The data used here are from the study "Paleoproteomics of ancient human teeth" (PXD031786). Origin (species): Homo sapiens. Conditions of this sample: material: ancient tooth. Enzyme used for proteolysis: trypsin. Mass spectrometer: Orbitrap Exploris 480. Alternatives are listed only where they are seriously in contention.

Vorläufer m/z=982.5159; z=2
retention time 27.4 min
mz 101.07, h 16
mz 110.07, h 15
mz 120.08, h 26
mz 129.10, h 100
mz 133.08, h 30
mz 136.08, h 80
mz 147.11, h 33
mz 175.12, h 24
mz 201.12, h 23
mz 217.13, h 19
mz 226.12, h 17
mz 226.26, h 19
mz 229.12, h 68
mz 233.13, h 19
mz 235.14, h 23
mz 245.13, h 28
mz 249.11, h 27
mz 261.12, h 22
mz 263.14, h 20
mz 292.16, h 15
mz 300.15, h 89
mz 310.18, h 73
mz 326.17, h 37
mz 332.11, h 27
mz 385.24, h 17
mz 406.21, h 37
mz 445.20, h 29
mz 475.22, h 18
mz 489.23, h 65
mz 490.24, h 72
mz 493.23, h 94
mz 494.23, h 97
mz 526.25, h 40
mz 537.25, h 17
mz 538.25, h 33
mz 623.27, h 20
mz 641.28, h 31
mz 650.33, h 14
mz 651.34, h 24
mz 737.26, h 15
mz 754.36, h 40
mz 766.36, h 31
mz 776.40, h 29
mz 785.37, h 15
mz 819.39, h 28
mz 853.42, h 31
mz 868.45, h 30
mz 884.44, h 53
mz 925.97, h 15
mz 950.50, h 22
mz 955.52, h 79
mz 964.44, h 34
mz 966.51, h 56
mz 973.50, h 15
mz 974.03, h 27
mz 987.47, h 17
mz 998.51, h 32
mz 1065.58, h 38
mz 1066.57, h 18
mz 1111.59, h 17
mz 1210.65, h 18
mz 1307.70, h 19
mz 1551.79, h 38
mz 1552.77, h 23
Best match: IDALN(deam)ENKVLVLDTDYK
P(correct): 0.80
Alternatives: IDALNEN(deam)KVLVLDTDYK, 0.15
These differ only in where the modification sits.
Marked peaks for the first candidate:
ion	m/z
y1-H2O	129.10
imm Y	136.08
y1	147.11
a2	201.12
b2	229.12
y2-H2O	292.16
b3	300.15
y2	310.18
internal-DTD	332.11
y4	526.25
y5-H2O	623.27
y5	641.28
y6	754.36
y13^2	776.40
y7	853.42
y15^2	868.45
y16^2	925.97
y8	966.51
parent-H2O^2	973.50
b9	998.51
y9	1065.58
b10	1111.59
b11	1210.65
y11	1307.70
y13	1551.79